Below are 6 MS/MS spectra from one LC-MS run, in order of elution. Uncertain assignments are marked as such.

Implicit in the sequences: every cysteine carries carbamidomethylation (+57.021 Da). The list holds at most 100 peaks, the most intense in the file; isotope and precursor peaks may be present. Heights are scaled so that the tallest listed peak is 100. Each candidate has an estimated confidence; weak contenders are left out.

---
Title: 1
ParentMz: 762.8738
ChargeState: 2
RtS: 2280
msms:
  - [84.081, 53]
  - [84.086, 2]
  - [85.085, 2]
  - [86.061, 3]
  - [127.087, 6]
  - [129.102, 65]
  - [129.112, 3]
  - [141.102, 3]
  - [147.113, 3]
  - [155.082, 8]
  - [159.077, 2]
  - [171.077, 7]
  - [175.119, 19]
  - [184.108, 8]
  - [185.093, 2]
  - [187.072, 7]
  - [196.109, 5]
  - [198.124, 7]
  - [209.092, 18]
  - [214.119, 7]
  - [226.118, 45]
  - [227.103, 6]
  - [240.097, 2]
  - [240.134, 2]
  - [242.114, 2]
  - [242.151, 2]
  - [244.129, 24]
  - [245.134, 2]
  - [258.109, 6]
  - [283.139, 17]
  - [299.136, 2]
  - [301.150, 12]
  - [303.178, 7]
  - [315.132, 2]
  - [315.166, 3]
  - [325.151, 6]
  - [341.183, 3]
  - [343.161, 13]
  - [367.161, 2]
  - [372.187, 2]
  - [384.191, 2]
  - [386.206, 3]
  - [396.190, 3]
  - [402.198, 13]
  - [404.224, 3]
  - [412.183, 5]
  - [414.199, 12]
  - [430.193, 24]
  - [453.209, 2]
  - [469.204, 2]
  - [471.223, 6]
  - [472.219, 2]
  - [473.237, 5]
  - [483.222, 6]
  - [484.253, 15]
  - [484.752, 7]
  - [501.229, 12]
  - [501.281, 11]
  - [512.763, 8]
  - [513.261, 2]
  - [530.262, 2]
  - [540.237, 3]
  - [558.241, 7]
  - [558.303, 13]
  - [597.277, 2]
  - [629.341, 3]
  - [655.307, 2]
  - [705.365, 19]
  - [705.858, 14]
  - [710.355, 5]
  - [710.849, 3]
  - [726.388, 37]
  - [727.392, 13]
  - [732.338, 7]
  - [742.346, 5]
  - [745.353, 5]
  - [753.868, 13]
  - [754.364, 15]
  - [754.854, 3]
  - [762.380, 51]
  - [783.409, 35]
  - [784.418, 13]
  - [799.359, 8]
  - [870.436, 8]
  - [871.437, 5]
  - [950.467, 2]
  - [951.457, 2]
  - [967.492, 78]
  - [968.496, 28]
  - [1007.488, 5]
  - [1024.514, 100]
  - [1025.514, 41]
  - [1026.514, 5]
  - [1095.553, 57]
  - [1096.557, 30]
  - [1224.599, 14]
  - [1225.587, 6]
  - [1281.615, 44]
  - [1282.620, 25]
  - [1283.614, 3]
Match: DKGEAGPSGPAGPTGAR (prob. 99%)
Ions assigned: y12 = 1024.514; y11 = 967.492; y13 = 1095.553; imm K-NH3 = 84.081; b2-H2O = 226.118; y15 = 1281.615; y12 13C = 1025.514; y8 = 726.388; y9 = 783.409; y13 13C = 1096.557; y11 13C = 968.496; y15 13C = 1282.620; b4 = 430.193; b2 = 244.129; y1 = 175.119; y16²⁺ = 705.365; b3-H2O = 283.139; y11²⁺ = 484.253; parent-NH3²⁺ = 754.364; y14 = 1224.599; y6 = 558.303; y9 13C = 784.418; parent-H2O²⁺ = 753.868; y8 13C = 727.392; a4 = 402.198; b3 = 301.150; b5 = 501.229; y5 = 501.281; y10 = 870.436; y12²⁺ = 512.763; int GP = 155.082; b9 = 799.359; y11²⁺ 13C = 484.752; y3 = 303.178; b6 = 558.241; int GE = 187.072; int GEA = 258.109; b2-NH3 = 227.103; b5-H2O = 483.222; int GP-CO = 127.087; b4-H2O = 412.183; y12-NH3 = 1007.488; a5 = 473.237; y12 13C2 = 1026.514; b8 = 742.346; y10 13C = 871.437; b6-H2O = 540.237; int KGE = 315.166; imm R = 129.112; y4-H2O = 386.206; y7 = 629.341; y15 13C2 = 1283.614; y4 = 404.224; int GPS = 242.114; imm K-NH3 13C = 85.085; y12²⁺ 13C = 513.261; int GEAG = 315.132; int GEA-H2O = 240.097; int GPSG = 299.136; b7 = 655.307; y11-NH3 = 950.467; int TG = 159.077; int PS = 185.093; b2 13C = 245.134

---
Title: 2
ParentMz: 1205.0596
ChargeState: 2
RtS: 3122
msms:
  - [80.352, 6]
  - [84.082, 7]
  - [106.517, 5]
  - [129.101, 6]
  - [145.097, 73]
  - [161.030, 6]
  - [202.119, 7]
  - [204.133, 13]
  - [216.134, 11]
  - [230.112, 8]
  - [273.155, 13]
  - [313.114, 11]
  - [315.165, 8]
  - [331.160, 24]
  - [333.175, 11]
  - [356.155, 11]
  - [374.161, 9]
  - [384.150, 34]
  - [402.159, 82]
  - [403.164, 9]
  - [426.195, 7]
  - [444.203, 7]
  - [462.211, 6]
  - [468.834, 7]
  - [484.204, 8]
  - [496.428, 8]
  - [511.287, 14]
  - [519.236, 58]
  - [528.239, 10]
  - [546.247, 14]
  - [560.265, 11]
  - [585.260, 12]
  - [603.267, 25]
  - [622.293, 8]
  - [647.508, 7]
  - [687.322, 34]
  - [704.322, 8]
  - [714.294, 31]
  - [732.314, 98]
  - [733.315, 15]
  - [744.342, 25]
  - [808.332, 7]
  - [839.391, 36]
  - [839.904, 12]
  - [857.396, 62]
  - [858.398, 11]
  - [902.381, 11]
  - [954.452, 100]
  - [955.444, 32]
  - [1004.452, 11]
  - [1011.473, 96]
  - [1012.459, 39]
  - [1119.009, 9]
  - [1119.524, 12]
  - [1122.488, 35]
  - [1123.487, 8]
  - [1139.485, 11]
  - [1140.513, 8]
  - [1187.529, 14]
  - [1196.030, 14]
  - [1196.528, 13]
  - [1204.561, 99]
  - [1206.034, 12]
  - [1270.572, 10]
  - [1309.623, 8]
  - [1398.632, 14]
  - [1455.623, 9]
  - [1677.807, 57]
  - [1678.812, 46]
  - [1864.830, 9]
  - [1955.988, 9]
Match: none found

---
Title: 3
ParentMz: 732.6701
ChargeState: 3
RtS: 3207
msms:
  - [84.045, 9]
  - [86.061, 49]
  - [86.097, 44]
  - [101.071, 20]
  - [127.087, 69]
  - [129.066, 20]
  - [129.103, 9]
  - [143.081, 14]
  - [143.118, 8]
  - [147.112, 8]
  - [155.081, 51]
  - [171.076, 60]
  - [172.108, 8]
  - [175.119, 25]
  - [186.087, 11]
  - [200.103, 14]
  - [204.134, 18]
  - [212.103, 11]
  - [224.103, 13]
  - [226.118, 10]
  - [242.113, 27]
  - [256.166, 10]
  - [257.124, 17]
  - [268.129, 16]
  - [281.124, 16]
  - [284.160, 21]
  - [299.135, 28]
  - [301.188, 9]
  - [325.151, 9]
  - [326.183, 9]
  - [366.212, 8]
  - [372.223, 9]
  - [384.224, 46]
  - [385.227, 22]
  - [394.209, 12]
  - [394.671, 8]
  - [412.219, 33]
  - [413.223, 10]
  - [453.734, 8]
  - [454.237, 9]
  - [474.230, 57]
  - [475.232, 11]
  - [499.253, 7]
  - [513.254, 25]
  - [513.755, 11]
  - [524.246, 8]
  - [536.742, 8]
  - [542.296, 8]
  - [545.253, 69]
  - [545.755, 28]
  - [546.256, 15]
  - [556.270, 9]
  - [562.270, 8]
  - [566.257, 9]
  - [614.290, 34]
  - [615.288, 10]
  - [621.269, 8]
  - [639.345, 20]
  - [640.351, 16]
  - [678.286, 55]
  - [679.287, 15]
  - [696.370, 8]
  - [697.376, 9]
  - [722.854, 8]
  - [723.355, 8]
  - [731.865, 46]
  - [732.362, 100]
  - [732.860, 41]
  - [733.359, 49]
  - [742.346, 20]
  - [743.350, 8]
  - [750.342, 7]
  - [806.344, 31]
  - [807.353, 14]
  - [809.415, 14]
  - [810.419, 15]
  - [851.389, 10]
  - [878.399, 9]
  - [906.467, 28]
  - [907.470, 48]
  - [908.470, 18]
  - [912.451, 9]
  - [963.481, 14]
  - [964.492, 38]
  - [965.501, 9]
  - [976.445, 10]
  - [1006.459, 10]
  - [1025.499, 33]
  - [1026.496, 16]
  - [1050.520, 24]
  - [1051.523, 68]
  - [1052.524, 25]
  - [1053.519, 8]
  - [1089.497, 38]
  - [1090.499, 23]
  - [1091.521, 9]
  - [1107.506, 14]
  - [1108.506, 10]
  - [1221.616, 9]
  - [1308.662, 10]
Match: GAAGPP[Oxidation]GPP[Oxidation]GSAGTP[Oxidation]GLQGM[Oxidation]P[Oxidation]GER (prob. 70%)
Ions assigned: y10²⁺ = 545.253; y4 = 474.230; y6 = 678.286; imm L/I = 86.097; y10 = 1089.497; y6-CH4SO = 614.290; y10-CH4SO = 1025.499; int P[Oxidation]GLQ = 412.219; y7 = 806.344; y10²⁺ 13C = 545.755; y10-CH4SO²⁺ = 513.254; y1 = 175.119; y10 13C = 1090.499; int P[Oxidation]GL = 284.160; a2 = 101.071; y7-CH4SO = 742.346; b2 = 129.066; b4 = 257.124; int GPP[Oxidation] = 268.129; y10-CH4SO 13C = 1026.496; y6 13C = 679.287; y10²⁺ 13C2 = 546.256; b3 = 200.103; b14 = 1107.506; y7 13C = 807.353; y10-CH4SO²⁺ 13C = 513.755; y4 13C = 475.232; int AGP = 226.118; int P[Oxidation]GLQ 13C = 413.223; y9 = 976.445; y6-CH4SO 13C = 615.288; b13 = 1006.459; b14 13C = 1108.506; imm E-H2O = 84.045; b11 = 878.399; int GPP[Oxidation]G = 325.151; y9-CH4SO = 912.451; b7 = 524.246; y5 = 621.269; y7-CH4SO 13C = 743.350; y10-NH3²⁺ = 536.742; y7-H2O²⁺ = 394.671; a3 = 172.108

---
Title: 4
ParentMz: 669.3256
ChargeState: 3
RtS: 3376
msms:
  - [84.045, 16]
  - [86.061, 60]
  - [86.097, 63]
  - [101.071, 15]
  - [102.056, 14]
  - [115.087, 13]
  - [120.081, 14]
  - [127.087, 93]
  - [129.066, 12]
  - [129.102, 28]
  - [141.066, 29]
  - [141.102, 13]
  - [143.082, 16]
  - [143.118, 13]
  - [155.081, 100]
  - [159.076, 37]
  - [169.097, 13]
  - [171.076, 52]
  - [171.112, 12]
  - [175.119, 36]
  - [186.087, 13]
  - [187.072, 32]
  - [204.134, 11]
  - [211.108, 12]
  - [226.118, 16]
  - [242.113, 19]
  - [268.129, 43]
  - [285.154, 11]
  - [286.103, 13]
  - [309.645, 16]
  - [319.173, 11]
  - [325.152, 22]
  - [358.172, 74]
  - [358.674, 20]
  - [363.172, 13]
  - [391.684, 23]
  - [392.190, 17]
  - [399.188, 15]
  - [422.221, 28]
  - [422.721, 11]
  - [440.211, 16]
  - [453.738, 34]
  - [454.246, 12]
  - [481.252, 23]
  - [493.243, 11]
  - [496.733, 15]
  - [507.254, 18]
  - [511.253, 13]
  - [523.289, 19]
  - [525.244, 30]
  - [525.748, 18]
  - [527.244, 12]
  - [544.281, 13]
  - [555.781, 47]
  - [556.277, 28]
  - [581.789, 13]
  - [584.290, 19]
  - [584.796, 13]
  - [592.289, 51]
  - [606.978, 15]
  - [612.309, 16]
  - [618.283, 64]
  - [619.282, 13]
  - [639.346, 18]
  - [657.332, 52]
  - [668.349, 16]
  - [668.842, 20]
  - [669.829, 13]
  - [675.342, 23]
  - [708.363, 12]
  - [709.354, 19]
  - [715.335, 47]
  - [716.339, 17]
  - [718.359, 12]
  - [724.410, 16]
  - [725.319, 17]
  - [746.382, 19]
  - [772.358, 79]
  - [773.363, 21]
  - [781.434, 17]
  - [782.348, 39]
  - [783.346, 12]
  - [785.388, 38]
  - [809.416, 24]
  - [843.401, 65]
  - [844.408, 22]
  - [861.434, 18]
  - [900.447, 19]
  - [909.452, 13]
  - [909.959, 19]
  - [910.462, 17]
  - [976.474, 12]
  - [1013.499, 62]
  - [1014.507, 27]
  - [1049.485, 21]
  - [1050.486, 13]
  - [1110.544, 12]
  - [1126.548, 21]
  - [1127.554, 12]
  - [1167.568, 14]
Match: GEP[Oxidation]GPTGVQGPP[Oxidation]GPAGEEGKR (prob. 70%)
Ions assigned: y10 = 1013.499; y6-H2O = 657.332; y11²⁺ = 555.781; a2 = 159.076; y1 = 175.119; b2 = 187.072; y8²⁺ = 422.221; y11²⁺ 13C = 556.277; y10 13C = 1014.507; y6 = 675.342; y7 = 746.382; y9 = 900.447; y12²⁺ = 584.290; y10²⁺ = 507.254; imm E-H2O = 84.045; imm Q = 101.071; imm E = 102.056; y12 = 1167.568; y12²⁺ 13C = 584.796; y11 = 1110.544; y8²⁺ 13C = 422.721

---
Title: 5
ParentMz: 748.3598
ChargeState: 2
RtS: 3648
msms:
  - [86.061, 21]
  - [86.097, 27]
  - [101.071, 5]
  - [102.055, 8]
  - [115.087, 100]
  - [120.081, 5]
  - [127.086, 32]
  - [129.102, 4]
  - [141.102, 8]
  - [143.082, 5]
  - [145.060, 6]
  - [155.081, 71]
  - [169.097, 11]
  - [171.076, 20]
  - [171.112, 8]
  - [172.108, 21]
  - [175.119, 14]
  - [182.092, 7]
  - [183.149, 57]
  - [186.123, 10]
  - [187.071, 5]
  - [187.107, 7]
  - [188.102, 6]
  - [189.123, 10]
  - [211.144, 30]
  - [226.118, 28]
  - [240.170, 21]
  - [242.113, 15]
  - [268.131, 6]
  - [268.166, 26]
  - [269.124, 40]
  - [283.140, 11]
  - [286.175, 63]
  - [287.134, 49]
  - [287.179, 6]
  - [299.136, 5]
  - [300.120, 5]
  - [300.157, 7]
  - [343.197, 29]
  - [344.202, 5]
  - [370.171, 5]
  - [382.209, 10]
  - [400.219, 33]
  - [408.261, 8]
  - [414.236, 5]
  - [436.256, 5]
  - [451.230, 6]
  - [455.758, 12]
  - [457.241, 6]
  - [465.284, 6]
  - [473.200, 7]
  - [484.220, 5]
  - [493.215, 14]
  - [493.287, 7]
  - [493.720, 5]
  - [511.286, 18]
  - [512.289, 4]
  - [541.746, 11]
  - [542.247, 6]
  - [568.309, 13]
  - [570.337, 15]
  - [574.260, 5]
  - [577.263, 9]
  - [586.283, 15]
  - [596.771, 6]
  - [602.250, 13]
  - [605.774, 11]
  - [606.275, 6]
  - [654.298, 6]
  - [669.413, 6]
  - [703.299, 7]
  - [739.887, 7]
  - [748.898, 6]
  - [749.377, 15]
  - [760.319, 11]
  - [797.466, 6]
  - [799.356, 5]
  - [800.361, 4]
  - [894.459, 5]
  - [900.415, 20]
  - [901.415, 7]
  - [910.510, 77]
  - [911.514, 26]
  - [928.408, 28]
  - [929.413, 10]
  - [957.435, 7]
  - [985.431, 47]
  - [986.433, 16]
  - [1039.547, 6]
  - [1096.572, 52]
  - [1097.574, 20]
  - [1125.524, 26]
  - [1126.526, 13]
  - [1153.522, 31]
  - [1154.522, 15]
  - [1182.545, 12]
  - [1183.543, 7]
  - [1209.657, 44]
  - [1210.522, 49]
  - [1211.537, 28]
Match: SGDRGETGPAGPAGPIG (prob. 99%)
Ions assigned: y3 = 286.175; b11 = 985.431; b13 = 1153.522; y4 = 343.197; int GPA = 226.118; b10 = 928.408; imm L/I = 86.097; y3-H2O = 268.166; a13 = 1125.524; a10 = 900.415; y6 = 511.286; b11 13C = 986.433; b13 13C = 1154.522; b11²⁺ = 493.215; a13 13C = 1126.526; b6 = 602.250; y7 = 568.309; b8 = 760.319; int GPAG = 283.140; b12²⁺ = 541.746; b14²⁺ = 605.774; y2 = 189.123; b10 13C = 929.413; b13²⁺ = 577.263; y2-H2O = 171.112; imm E = 102.055; a10 13C = 901.415; a11 = 957.435; b7 = 703.299; b14-H2O²⁺ = 596.771; b14²⁺ 13C = 606.275; y3 13C = 287.179; int PAGPAG = 451.230; b2 = 145.060; b15²⁺ = 654.298; b12²⁺ 13C = 542.247; b11²⁺ 13C = 493.720; y5 = 414.236; int PAGPI = 436.256; y4 13C = 344.202; a6 = 574.260; y11 = 894.459; y6 13C = 512.289

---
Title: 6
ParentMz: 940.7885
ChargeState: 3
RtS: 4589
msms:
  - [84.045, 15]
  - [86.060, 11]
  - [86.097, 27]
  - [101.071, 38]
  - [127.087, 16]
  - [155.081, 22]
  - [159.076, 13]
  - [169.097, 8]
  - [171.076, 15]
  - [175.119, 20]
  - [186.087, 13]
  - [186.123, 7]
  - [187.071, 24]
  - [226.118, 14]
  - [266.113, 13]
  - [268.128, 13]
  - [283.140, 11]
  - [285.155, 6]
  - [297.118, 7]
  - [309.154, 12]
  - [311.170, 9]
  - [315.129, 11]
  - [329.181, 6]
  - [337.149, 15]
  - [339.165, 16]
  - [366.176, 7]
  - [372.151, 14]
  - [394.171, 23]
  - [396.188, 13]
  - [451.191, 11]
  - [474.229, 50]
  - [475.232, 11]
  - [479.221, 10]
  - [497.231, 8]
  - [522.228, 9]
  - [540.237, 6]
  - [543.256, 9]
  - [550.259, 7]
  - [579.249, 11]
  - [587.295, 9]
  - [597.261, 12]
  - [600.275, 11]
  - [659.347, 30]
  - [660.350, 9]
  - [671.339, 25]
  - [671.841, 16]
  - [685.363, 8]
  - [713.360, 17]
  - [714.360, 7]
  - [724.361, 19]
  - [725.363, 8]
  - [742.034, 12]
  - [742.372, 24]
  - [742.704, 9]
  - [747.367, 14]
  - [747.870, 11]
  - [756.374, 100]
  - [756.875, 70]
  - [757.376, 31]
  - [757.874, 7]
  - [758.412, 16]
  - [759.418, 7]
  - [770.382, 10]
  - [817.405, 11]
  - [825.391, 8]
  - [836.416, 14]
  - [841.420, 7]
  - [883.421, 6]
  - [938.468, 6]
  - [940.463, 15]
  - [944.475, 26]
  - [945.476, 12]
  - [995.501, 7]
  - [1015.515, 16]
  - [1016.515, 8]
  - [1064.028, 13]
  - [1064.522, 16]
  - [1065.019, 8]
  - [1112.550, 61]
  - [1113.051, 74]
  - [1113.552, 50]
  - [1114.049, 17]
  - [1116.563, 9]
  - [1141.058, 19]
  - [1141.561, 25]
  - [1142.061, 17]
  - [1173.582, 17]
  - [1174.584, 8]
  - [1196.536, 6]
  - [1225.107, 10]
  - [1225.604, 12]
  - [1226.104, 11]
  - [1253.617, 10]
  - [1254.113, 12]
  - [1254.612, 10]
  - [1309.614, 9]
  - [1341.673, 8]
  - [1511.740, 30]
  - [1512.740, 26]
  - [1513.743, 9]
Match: GEQGPAGPP[Oxidation]GFQGIP[Oxidation]GPAGTAGEVGKP[Oxidation]GER (prob. 35%) or GEQGPAGPP[Oxidation]GFQGLP[Oxidation]GPAGTAGEVGKP[Oxidation]GER (prob. 35%)
Ions assigned, taking the likeliest candidate: y16²⁺ = 756.374; y23²⁺ 13C = 1113.051; y16²⁺ 13C = 756.875; y23²⁺ = 1112.550; y23²⁺ 13C2 = 1113.552; y4 = 474.229; imm Q = 101.071; y16²⁺ 13C2 = 757.376; y6 = 659.347; y16 = 1511.740; imm L/I = 86.097; y9 = 944.475; y16 13C = 1512.740; y14²⁺ = 671.339; y24²⁺ 13C = 1141.561; b2 = 187.071; int GP = 155.081; y1 = 175.119; y24²⁺ = 1141.058; y12 = 1173.582; y23²⁺ 13C3 = 1114.049; y24²⁺ 13C2 = 1142.061; y22²⁺ 13C = 1064.522; y10 = 1015.515; int AGPP[Oxidation] = 339.165; int GP-CO = 127.087; y7 = 758.412; y14²⁺ 13C = 671.841; imm E-H2O = 84.045; int P[Oxidation]G = 171.076; y16-H2O²⁺ = 747.367; b4 = 372.151; int GPA = 226.118; y22²⁺ = 1064.028; int GPP[Oxidation] = 268.128; a2 = 159.076; int P[Oxidation]GPAG = 396.188; int QG = 186.087; y26²⁺ 13C = 1225.604; b7 = 597.261; y27²⁺ 13C = 1254.113; y9 13C = 945.476; y16-H2O²⁺ 13C = 747.870; b5-H2O = 451.191; b7-H2O = 579.249; int PP[Oxidation]GFQG = 600.275; y4 13C = 475.232; b3 = 315.129; y26²⁺ 13C2 = 1226.104; int QGP = 283.140; y26²⁺ = 1225.107; y27²⁺ 13C2 = 1254.612; y27²⁺ = 1253.617; b14 = 1309.614; y16 13C2 = 1513.743; y12²⁺ = 587.295; y6 13C = 660.350; b6-H2O = 522.228; int PP[Oxidation]GFQ = 543.256; y11 = 1116.563; y10 13C = 1016.515; y14 = 1341.673; int PA = 169.097; y12 13C = 1174.584; y22²⁺ 13C2 = 1065.019; int P[Oxidation]GPAGT = 497.231; y18²⁺ = 841.420; y16²⁺ 13C3 = 757.874; b3-H2O = 297.118; int GK = 186.123; y7 13C = 759.418; b13 = 1196.536; b6 = 540.237

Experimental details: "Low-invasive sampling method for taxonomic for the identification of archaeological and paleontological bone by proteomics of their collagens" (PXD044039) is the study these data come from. The study tests a low-invasive bone sampling method using dermatological skin tape-discs, compared with bag, eraser, swab, buffer and destructive sampling, for collagen-based taxonomic identification of archaeological and paleontological bones. Bone micro-powder is digested and analysed by MALDI FTICR MS and LC-MS/MS. Tape-disc sampling of bone, urea extraction, 10 kDa filter eFASP tryptic digestion (or gelatinization and in-solution trypsin digestion for other sampling methods), C18 desalting; LC-MS/MS on Q Exactive Plus and MALDI FTICR MS. Experimental condition: material: bone. Digestion: trypsin. Data were collected on Q Exactive Plus.